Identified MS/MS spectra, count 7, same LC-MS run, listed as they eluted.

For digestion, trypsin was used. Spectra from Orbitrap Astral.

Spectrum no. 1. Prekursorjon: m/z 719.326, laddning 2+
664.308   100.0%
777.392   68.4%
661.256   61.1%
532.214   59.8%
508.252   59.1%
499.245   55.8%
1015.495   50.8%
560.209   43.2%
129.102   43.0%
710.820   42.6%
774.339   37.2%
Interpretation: GDSYHTIGGTNGMK [90%]
Explained intensity: 93% | Measured neutral mass: 1436.637 Da | Order not shown by the fragments: G1-Y4, G8-K14
Peak annotations: 129.102 [y1-18]; 499.245 [y10-18^2+]; 508.252 [y10^2+]; 532.214 [a5]; 560.209 [b5]; 661.256 [b6]; 664.308 [y7]; 774.339 [b7]; 777.392 [y8]; 1015.495 [y10]

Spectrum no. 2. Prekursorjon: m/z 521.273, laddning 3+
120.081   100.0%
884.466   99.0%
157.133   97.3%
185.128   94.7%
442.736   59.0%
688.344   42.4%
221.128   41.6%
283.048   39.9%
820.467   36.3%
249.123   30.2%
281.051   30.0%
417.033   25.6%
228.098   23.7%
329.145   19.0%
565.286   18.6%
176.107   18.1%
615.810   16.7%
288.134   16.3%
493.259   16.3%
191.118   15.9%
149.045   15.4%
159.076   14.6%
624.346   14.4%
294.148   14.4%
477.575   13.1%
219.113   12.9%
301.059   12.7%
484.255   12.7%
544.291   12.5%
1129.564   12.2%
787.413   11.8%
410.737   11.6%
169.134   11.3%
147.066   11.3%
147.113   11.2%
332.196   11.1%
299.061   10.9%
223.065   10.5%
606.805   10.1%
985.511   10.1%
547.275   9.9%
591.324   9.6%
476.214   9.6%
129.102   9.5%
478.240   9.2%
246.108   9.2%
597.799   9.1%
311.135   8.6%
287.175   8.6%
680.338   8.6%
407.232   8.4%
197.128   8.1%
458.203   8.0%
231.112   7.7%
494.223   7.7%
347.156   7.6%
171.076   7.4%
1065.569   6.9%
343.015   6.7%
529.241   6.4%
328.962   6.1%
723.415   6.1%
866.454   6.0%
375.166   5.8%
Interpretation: IAFTGSTPVGSHIM[Oxidation]K [99%]
Explained intensity: 75% | Measured neutral mass: 1560.797 Da | Order not shown by the fragments: I1-A2, G5-S6, G10-S11
Peak annotations: 120.081 [F immonium]; 129.102 [y1-18]; 147.113 [y1]; 157.133 [a2]; 159.076 [TG internal]; 169.134 [PV-28 internal]; 185.128 [b2]; 191.118 [AF-28 internal]; 197.128 [PV internal]; 219.113 [AF internal]; 221.128 [FT-28 internal]; 228.098 [TGS-18 internal]; 231.112 [FT-18 internal]; 246.108 [TGS internal]; 249.123 [FT internal]; 294.148 [y2]; 332.196 [b3]; 347.156 [TGST internal]; 407.232 [y3]; 410.737 [y8-64^2+]; 442.736 [y8^2+]; 478.240 [PVGSH internal]; 484.255 [y9-18^2+]; 493.259 [y9^2+]; 544.291 [y4]; 565.286 [y11^2+]; 591.324 [PVGSHI internal]; 606.805 [y12-18^2+]; 615.810 [y12^2+]; 624.346 [y6-64]; 680.338 [y13-18^2+]; 688.344 [y6]; 723.415 [y7-64]; 787.413 [y7]; 820.467 [y8-64]; 866.454 [y8-18]; 884.466 [y8]; 985.511 [y9]; 1065.569 [y11-64]; 1129.564 [y11]

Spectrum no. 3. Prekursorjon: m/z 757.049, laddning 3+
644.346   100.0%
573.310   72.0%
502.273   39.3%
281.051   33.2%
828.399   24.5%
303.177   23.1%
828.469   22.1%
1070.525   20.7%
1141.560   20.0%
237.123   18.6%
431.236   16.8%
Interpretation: TYNVHAAALEADGQALAAAQQR [90%]
Explained intensity: 91% | Measured neutral mass: 2268.125 Da | Order not shown by the fragments: T1-A8, L9-E10, D12-Q14, A15-L16, Q21-R22
Peak annotations: 237.123 [a2]; 303.177 [y2]; 431.236 [y3]; 502.273 [y4]; 573.310 [y5]; 644.346 [y6]; 828.399 [b8]; 828.469 [y8]; 1070.525 [b10]; 1141.560 [b11]

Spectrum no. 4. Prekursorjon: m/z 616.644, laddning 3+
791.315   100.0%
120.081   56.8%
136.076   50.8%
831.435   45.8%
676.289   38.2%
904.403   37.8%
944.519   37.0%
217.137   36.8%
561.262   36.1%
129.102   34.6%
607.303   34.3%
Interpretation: FTRPVTELLDDEDAAR [90%]
Explained intensity: 69% | Measured neutral mass: 1846.910 Da | Order not shown by the fragments: F1-E7, E12-R16
Peak annotations: 120.081 [F immonium]; 561.262 [y5]; 676.289 [y6]; 791.315 [y7]; 831.435 [b7]; 904.403 [y8]; 944.519 [b8]

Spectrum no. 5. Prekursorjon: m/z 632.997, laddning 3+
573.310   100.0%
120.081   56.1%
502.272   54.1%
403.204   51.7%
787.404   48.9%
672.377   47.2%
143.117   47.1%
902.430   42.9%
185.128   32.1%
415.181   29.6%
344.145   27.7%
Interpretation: GLNGADAVLALDDVAVNNR [90%]
Explained intensity: 90% | Measured neutral mass: 1895.969 Da | Order not shown by the fragments: G1-L11, N17-R19
Peak annotations: 143.117 [a2]; 185.128 [LA internal]; 344.145 [LDD internal]; 403.204 [y3]; 415.181 [ALDD internal]; 502.272 [y4]; 573.310 [y5]; 672.377 [y6]; 787.404 [y7]; 902.430 [y8]

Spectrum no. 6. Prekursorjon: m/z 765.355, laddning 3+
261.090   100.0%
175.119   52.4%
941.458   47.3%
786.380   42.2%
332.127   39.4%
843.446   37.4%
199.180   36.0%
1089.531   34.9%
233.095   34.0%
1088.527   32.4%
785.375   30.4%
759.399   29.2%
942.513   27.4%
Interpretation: MEAAGAQLM[Oxidation]TWFGVAC[Carbamidomethyl]ELHR [90%]
Explained intensity: 68% | Measured neutral mass: 2293.043 Da | Order not shown by the fragments: M1-E2, A4-W11, G13-V14, A15-H19
Peak annotations: 175.119 [y1]; 233.095 [a2]; 261.090 [b2]; 332.127 [b3]; 785.375 [y6]; 941.458 [y8]; 1088.527 [y9]; 1089.531 [y9 iso1]

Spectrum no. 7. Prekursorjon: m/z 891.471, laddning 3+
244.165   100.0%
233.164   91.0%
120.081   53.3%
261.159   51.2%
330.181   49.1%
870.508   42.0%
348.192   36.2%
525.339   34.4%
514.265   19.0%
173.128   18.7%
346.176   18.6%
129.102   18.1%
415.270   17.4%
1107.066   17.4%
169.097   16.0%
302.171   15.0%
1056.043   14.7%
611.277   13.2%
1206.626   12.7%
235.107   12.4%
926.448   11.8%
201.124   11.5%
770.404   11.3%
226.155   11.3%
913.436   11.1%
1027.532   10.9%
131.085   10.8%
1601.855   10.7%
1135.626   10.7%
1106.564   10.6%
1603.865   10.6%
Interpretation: LFSITGLDSHPELQYTPFTPAIPK [90%]
Explained intensity: 87% | Measured neutral mass: 2671.391 Da | Order not shown by the fragments: L1-F2, L7-H10, P11-T16, P17-T19, P20-I22, P23-K24
Peak annotations: 120.081 [F immonium]; 129.102 [y1-18]; 169.097 [PA internal]; 173.128 [SI-28 internal]; 201.124 [SI internal]; 226.155 [y2-18]; 233.164 [a2]; 235.107 [FS internal]; 244.165 [y2]; 261.159 [b2]; 302.171 [SIT internal]; 330.181 [b3-18]; 346.176 [TPF internal]; 348.192 [b3]; 514.265 [PFTPA internal]; 525.339 [y5]; 870.508 [y8]; 1027.532 [y18^2+]; 1056.043 [y19^2+]; 1106.564 [y20^2+]; 1107.066 [y20^2+ iso1]; 1206.626 [y22^2+]; 1601.855 [y14]